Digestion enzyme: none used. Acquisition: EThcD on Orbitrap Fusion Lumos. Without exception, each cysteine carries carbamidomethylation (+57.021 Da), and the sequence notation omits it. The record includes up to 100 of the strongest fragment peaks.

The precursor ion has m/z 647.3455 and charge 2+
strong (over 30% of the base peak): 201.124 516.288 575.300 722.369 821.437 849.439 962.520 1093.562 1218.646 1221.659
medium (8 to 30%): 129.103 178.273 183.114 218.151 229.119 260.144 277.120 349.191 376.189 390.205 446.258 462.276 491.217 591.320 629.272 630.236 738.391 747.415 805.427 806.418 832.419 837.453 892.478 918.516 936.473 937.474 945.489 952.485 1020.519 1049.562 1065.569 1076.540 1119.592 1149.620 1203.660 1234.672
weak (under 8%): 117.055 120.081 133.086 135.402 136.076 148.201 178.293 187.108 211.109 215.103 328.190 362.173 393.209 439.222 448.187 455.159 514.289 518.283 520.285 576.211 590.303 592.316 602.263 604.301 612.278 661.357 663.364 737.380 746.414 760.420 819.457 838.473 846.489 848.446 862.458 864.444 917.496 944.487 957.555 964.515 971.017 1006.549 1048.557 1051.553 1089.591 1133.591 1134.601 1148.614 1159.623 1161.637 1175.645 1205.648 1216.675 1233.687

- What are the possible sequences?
  * EVIDVFEIMKA: 0.90

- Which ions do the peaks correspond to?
  1221.659 -> c10; 849.439 -> c7; 575.300 -> z5; 722.369 -> z6; 821.437 -> z7; 1093.562 -> c9; 201.124 -> a2; 962.520 -> c8; 277.120 -> int(FE); 1076.540 -> b9; 229.119 -> b2; 591.320 -> y5; 218.151 -> y2; 945.489 -> b8; 952.485 -> y8; 837.453 -> y7; 1049.562 -> z9; 937.474 -> z8+H; 491.217 -> int(DVFE); 738.391 -> y6; 1065.569 -> y9; 462.276 -> y4; 936.473 -> z8; 832.419 -> b7; 390.205 -> int(FEI); 349.191 -> y3; 260.144 -> int(MK); 446.258 -> z4; 376.189 -> int(VFE); 1149.620 -> z10+H; 362.173 -> int(DVF); 120.081 -> immonium F; 328.190 -> int(VID); 439.222 -> b4-H2O; 211.109 -> b2-H2O; 1148.614 -> z10; 187.108 -> int(DV-CO); 1048.557 -> y9-NH3; 215.103 -> int(DV); 819.457 -> y7-H2O; 917.496 -> a8

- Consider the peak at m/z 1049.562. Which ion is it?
  The peak at m/z 1049.562 belongs to z9, i.e. the last 9 residues (IDVFEIMKA), charge 1+.

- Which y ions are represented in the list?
  y2, y3, y4, y5, y6, y7, y8 and y9.

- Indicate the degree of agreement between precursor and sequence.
  Using the theoretical m/z of 647.3416, one obtains an error of +6.0 ppm.